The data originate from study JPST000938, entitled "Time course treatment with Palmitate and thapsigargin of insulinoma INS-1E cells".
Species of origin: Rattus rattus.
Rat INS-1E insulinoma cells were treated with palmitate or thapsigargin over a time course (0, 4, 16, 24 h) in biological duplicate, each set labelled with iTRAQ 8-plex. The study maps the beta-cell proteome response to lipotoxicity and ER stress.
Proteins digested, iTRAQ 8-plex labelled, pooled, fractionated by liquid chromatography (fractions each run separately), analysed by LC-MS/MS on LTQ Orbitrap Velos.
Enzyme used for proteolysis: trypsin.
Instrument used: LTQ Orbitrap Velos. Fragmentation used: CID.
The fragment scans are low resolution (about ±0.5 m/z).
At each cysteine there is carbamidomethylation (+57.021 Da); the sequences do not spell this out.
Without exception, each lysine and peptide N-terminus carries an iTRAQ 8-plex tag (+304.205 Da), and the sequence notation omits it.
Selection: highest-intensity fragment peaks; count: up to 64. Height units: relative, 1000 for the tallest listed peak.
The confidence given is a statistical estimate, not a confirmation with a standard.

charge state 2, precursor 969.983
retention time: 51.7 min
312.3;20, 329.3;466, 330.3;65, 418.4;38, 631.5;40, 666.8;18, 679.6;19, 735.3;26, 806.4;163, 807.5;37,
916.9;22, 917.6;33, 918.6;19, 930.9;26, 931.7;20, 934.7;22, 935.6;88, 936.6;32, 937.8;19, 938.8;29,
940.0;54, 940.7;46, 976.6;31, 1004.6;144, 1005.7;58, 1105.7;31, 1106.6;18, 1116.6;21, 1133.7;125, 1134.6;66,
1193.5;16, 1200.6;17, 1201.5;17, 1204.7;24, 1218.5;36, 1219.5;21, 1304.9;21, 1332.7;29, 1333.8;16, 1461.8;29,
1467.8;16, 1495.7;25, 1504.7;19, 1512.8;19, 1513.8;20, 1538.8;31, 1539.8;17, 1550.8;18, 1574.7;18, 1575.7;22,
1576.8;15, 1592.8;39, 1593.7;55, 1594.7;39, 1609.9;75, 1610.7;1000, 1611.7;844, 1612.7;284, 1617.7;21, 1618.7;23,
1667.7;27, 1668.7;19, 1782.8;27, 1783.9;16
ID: IFRD(-18.01)GEEAGAYDGPR
Assignment confidence: possible, 60%
Alternative assignments: IFRDGE(-18.01)EAGAYDGPR [unlikely, 30%]
Precursor neutral mass: 1937.951 Da
Fragment matches under the best match: 312.3 -> y3-NH3, 329.3 -> y3, 418.4 -> b1, 631.5 -> b9^2+, 735.3 -> y7, 806.4 -> y8, 807.5 -> y8 isotope, 917.6 -> y9-H2O, 935.6 -> y9, 936.6 -> y9 isotope, 976.6 -> a6, 1004.6 -> b6, 1005.7 -> b6 isotope, 1105.7 -> a7, 1116.6 -> b7-NH3, 1133.7 -> b7, 1134.6 -> b7 isotope, 1204.7 -> b8, 1218.5 -> y12, 1219.5 -> y12 isotope, 1304.9 -> a10, 1332.7 -> b10, 1333.8 -> b10 isotope, 1495.7 -> b11, 1592.8 -> b12-H2O, 1593.7 -> b12-NH3, 1594.7 -> b12-NH3 isotope, 1610.7 -> b12, 1611.7 -> b12 isotope, 1667.7 -> b13, 1668.7 -> b13 isotope